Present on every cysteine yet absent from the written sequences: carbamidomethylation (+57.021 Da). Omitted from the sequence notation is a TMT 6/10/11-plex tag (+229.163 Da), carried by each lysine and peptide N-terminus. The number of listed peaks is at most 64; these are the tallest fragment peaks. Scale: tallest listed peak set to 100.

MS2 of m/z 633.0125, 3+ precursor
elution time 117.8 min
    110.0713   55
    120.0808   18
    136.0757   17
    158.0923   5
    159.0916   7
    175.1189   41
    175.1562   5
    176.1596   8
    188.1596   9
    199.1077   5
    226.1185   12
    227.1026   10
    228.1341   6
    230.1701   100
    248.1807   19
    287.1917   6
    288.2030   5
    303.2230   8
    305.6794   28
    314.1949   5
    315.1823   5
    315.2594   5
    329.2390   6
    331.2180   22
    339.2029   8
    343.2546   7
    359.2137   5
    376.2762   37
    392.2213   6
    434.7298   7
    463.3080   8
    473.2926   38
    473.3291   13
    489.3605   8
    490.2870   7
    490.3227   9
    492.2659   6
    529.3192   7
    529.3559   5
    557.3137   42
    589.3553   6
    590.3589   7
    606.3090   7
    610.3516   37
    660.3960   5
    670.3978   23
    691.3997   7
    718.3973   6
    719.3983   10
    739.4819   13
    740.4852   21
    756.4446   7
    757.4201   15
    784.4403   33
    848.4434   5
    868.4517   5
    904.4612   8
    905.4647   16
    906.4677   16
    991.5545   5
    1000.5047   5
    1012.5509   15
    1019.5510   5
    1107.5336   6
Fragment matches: {"y1 +K": 376.2762, "y2 +D[-18.0106]": 473.2926, "y3 +H": 610.3516, "y3 2+": 305.6794, "y4 +F": 757.4201, "y6 +DQ": 1000.5047, "b1 +T": 331.2180, "b3 +PE": 557.3137, "b4 +L": 670.3978, "b5 +N": 784.4403, "b7 +LD": 1012.5509, "y5-NH3": 868.4517, "y5-NH3 2+": 434.7298, "a1": 303.2230, "a3": 529.3192, "a5": 756.4446, "int(PE-CO)": 199.1077, "int(PE)": 227.1026, "int(LN)": 228.1341, "immonium H": 110.0713, "immonium F": 120.0808, "intact tag": 230.1701}
Best hit: TPELNLDQFHD[-18.0106]K (confidence 90%)
Monoisotopic mass: 1896.0147 Da | Precursor mass error: +0.5 ppm | Matched intensity: 58% | Bond coverage: 10 of 11 | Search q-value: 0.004 | Measured neutral mass: 1896.016 Da | Residues whose order the peaks leave open: P2-E3

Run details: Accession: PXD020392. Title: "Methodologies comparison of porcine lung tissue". This one is from Sus scrofa domesticus. Sample conditions: material: lung tissue; tmt mix: control and hydrogen sulfide inhalation lung samples; fraction: fraction 4. Peptides were generated by digestion with trypsin. Acquisition details: instrument Orbitrap Fusion Lumos, fragmentation HCD.